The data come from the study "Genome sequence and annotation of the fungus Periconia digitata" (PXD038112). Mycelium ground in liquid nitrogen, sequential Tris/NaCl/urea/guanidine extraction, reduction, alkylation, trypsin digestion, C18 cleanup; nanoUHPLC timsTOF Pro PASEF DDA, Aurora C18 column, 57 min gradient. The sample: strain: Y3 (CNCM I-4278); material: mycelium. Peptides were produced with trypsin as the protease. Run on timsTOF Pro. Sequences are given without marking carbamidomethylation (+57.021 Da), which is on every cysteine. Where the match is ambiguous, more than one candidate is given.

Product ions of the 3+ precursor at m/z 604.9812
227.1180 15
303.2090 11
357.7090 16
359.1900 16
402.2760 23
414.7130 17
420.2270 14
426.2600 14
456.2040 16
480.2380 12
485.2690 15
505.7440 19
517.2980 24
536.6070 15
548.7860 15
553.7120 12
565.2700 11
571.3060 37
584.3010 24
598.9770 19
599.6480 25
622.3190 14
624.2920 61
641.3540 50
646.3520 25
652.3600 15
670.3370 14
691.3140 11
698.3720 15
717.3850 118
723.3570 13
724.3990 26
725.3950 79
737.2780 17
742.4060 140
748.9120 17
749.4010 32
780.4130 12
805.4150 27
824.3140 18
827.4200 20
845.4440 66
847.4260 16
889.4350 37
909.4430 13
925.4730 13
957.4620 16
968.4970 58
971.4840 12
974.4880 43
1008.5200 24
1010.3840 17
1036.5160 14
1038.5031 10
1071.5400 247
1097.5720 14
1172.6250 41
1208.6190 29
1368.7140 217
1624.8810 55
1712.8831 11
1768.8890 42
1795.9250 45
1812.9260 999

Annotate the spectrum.
303.2090 -> y2 | 402.2760 -> y3 | 414.7130 -> y7-17^2 | 420.2270 -> b8^2 | 456.2040 -> int. TPEQ | 548.7860 -> b10^2 | 584.3010 -> b11^2 | 598.9770 -> parent-18^3 | 641.3540 -> b6 | 646.3520 -> y5 | 717.3850 -> y6 | 724.3990 -> b7-18 | 725.3950 -> b7-17 | 742.4060 -> b7 | 748.9120 -> y13^2 | 845.4440 -> y7 | 957.4620 -> y8-17 | 968.4970 -> b9 | 974.4880 -> y8 | 1071.5400 -> y9 | 1368.7140 -> y12 | 1624.8810 -> y14 | 1812.9260 -> parent

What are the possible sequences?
{"TSQKPVTPEQAEDVRK": "99%"}

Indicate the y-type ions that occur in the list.
y2, y3, y5, y6, y7, y8, y9, y12, y13 and y14.